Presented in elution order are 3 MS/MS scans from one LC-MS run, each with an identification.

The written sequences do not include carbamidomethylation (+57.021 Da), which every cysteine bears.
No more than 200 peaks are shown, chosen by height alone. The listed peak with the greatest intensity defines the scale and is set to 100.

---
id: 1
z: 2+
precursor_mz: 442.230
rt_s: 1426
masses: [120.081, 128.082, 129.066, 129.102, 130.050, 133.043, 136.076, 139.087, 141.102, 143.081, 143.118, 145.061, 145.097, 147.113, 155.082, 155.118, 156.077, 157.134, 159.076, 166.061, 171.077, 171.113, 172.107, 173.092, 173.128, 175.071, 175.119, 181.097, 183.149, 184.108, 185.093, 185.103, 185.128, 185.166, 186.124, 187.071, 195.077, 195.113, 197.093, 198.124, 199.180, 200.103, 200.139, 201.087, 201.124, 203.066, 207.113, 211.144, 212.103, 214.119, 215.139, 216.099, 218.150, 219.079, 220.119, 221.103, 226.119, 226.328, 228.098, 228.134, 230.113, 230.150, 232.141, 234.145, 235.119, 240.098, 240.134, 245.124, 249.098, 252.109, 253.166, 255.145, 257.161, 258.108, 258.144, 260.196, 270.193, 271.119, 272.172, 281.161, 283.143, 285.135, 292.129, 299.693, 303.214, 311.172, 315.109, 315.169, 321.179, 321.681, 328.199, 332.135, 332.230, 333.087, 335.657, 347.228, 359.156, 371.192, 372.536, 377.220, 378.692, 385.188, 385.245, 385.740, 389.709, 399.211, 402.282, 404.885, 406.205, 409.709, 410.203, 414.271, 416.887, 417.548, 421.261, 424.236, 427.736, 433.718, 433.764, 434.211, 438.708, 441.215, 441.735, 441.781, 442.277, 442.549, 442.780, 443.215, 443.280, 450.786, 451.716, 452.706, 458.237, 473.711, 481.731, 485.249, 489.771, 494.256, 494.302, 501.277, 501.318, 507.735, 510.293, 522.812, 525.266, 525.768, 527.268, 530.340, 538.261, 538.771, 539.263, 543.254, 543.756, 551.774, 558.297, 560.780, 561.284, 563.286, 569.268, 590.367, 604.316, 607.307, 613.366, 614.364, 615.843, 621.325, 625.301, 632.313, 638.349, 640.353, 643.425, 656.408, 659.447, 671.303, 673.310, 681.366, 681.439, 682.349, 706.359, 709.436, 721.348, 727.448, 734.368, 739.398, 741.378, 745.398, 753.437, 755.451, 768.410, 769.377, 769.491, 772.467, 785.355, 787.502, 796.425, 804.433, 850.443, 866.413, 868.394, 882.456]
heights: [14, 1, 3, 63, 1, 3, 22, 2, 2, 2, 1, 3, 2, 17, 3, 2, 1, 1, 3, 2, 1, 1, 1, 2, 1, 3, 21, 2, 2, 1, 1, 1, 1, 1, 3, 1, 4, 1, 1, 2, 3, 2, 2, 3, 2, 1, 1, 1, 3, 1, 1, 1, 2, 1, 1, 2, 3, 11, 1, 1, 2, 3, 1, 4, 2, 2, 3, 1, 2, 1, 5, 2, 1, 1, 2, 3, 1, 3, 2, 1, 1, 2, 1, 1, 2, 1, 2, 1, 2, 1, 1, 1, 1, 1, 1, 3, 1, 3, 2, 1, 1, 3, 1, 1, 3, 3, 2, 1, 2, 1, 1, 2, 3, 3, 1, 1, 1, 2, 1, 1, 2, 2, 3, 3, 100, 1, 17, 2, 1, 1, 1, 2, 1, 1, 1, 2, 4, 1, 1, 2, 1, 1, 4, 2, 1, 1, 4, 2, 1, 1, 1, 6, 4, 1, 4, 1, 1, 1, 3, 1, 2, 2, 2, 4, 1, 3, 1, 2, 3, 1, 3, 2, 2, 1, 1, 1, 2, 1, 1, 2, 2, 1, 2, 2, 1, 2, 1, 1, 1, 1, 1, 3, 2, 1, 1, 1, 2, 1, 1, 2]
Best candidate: SGTQYSLK - very strong
Peaks accounted for: y1 = 147.113, y2 = 260.196, y3 = 347.228, y4 = 510.293, y5 = 638.349, y6 = 739.398, y7 = 796.425, b2 = 145.061, y1-H2O = 129.102, y5-NH3 = 621.325, y7-H2O++ = 389.709, b3-H2O = 228.098, p-NH3++ = 433.718, Imm-Y = 136.076

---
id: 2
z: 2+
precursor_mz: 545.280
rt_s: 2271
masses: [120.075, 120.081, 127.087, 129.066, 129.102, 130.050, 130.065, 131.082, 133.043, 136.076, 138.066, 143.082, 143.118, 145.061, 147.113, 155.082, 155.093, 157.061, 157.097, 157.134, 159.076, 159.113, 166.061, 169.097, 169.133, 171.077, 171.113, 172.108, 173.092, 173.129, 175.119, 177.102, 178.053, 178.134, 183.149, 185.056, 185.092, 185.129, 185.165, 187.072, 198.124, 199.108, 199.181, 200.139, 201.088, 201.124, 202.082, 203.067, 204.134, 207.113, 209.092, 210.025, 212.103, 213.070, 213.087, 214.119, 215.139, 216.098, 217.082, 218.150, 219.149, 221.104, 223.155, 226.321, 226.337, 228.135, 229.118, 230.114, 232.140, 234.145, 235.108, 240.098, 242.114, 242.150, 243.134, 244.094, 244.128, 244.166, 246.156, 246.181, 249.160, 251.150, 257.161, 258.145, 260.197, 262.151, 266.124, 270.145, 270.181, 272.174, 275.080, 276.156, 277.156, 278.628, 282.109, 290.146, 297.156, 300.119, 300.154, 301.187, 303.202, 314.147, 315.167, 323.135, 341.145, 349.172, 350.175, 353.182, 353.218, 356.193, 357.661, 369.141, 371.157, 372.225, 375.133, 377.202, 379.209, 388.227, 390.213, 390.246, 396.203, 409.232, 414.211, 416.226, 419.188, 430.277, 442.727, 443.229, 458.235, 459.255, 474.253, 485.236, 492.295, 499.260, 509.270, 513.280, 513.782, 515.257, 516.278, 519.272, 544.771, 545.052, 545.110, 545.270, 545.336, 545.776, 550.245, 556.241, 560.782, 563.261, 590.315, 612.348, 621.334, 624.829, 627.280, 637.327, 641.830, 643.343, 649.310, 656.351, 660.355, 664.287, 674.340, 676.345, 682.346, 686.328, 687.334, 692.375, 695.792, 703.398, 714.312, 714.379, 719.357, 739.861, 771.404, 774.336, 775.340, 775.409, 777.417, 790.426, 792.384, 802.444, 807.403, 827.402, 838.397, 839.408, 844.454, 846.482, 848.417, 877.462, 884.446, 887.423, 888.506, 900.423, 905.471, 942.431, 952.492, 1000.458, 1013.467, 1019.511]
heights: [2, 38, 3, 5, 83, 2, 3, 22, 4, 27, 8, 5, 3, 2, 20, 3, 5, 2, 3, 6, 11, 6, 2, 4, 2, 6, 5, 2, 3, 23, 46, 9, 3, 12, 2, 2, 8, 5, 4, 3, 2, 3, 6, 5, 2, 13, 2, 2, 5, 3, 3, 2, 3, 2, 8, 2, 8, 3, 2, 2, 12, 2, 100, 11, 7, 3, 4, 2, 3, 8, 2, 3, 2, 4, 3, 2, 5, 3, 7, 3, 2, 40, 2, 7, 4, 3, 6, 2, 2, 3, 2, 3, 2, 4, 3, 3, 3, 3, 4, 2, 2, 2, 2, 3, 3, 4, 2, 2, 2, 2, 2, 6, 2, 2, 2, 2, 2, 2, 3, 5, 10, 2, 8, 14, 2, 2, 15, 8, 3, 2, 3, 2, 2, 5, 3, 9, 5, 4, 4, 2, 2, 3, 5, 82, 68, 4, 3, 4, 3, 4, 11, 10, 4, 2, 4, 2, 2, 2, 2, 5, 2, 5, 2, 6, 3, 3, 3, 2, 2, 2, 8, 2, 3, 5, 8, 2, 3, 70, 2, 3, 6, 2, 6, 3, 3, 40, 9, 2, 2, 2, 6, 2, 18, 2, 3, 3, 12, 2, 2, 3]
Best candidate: HIYLM(+15.99)PSGR - very strong
Peaks accounted for: y1 = 175.119, y2 = 232.140, y4 = 416.226, y5 = 563.261, y6 = 676.345, y7 = 839.408, y8 = 952.492, b2 = 251.150, b3 = 414.211, b5 = 674.340, y5-CH4SO = 499.260, y6-CH4SO = 612.348, y7-CH4SO = 775.409, b3-H2O = 396.203, a2 = 223.155, p-CH4SO++ = 513.280, int(PSG) = 242.114, Imm-Y = 136.076, p-CH4SO++ 13C = 513.782

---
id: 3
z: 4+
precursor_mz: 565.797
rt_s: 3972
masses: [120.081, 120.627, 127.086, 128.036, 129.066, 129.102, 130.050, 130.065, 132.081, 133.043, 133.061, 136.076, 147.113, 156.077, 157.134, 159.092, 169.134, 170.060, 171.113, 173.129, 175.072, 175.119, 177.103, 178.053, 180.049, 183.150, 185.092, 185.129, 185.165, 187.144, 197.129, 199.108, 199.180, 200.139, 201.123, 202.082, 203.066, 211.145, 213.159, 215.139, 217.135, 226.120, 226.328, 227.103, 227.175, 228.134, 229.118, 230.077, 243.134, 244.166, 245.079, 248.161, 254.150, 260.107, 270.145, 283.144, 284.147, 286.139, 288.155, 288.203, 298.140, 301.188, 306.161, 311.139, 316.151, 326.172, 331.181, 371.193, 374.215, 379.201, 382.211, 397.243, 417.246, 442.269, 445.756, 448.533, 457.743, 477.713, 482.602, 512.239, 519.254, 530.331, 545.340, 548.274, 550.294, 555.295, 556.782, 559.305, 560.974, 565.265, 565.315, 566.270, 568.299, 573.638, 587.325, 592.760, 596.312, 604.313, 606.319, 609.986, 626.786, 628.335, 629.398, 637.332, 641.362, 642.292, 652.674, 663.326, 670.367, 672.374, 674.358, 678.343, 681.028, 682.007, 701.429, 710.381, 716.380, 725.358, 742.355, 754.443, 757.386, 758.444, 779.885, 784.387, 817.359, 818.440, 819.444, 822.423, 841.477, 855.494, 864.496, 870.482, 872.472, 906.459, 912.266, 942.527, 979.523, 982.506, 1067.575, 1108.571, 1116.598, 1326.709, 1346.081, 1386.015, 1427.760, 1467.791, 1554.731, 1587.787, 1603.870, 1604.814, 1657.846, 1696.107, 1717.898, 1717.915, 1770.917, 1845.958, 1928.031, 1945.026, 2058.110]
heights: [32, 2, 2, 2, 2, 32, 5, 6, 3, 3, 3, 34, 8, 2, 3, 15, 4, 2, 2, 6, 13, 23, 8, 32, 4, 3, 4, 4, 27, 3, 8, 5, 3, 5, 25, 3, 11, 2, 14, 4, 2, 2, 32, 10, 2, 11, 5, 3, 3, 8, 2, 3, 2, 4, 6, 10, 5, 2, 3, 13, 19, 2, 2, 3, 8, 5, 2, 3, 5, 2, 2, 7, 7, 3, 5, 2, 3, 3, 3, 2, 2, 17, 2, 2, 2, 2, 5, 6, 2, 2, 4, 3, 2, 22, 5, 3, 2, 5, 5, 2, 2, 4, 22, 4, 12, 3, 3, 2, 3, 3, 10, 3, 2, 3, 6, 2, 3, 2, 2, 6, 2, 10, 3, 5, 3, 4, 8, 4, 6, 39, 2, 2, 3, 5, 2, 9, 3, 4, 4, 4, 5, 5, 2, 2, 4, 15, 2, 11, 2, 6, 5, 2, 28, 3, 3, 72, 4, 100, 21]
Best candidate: DSIVQLCTARPERPMAFLR - very strong
Peaks accounted for: y1 = 175.119, y2 = 288.203, y7++ = 445.756, y9 = 1116.598, y11++ = 672.374, y13 = 1604.814, y14 = 1717.898, y15 = 1845.958, y16 = 1945.026, y17 = 2058.110, b2 = 203.066, b3 = 316.151, y9-NH3++ = 550.294, y10-NH3++ = 628.335, y11-NH3 = 1326.709, y12-NH3 = 1427.760, y13-NH3 = 1587.787, b3-H2O = 298.140, a2 = 175.072, a3 = 288.155, Imm-F = 120.081, Imm-C(cam) = 133.043
Apparently also in the isolation window: AKLEQALSPEVLELR, 3+, precursor 565.99. Ions: b2 = 200.139, y3 = 417.246, b4 = 442.269, y4 = 530.331, y5 = 629.398, b6 = 641.362, b7 = 754.443, y6 = 758.444, b8 = 841.477, y7 = 855.494, y8 = 942.527, b10 = 1067.575

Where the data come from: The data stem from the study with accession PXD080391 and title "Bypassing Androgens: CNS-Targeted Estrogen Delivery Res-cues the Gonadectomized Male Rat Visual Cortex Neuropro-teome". Source organism: Rattus norvegicus. Recorded for this sample: strain: Brown Norway; material: visual cortex; treatment: orchiectomy. Digestion protease: trypsin. The mass spectrometer was Orbitrap Exploris 480.